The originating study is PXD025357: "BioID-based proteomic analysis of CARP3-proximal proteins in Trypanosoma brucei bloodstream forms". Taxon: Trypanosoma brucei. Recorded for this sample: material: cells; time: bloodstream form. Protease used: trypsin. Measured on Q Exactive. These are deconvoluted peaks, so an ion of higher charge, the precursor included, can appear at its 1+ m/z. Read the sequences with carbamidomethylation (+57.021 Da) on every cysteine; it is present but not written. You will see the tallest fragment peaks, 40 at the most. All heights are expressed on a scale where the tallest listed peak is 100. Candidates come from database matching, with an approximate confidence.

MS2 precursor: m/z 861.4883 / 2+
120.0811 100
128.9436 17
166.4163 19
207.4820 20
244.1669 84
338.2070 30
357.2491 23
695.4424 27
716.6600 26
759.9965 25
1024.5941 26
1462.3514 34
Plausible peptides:
#1 QLLVDELTDPQILPK	fairly high, 90%
Modifications: none
Error: +0.5 ppm
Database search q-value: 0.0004
Source protein: Pumillo RNA binding protein PUF1 (Tb10.70.2800, Q4FKQ5)
Fragment annotation: 244.17 = y2+, 357.25 = y3+, 695.44 = y6+, 1024.59 = y9+, 338.21 = b3-NH3+